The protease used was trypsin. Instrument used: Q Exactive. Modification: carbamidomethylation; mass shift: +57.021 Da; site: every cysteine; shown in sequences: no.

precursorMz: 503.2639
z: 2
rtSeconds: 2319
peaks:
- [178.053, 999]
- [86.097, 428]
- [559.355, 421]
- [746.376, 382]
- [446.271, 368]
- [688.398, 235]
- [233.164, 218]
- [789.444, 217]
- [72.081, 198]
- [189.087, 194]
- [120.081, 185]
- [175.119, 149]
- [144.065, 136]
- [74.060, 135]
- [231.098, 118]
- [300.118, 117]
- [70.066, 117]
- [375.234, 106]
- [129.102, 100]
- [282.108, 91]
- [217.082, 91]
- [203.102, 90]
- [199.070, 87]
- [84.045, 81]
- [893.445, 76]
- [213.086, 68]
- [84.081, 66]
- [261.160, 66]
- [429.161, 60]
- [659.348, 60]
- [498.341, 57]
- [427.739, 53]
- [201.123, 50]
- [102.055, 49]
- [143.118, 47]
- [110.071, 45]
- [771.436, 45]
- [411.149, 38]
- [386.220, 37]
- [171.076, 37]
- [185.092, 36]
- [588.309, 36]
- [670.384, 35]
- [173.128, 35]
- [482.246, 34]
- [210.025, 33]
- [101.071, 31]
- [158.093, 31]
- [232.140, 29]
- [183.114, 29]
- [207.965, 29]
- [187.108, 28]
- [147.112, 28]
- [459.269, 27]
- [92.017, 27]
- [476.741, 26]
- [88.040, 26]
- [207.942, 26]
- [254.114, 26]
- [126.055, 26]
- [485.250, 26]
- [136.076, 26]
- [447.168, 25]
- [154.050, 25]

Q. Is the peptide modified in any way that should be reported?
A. No, none.

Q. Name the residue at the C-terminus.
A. Arginine (R).

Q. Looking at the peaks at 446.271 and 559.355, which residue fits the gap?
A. They sit 113.084 apart, and that matches leucine or isoleucine (L/I) (residue mass 113.084).

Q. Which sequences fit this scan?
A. DTTEIASLR
Chance of being right: 0.99

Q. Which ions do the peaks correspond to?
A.
m/z 74.060: imm(T)
m/z 84.045: imm(E-H2O)
m/z 86.097: imm(L/I)
m/z 88.040: a1
m/z 102.055: imm(E)
m/z 158.093: y1-NH3
m/z 175.119: y1
m/z 189.087: a2
m/z 199.070: b2-H2O
m/z 217.082: b2
m/z 300.118: b3-H2O
m/z 375.234: y3
m/z 386.220: y7-H2O²⁺
m/z 429.161: b4-H2O
m/z 446.271: y4
m/z 447.168: b4
m/z 559.355: y5
m/z 670.384: y6-H2O
m/z 688.398: y6
m/z 771.436: y7-H2O
m/z 789.444: y7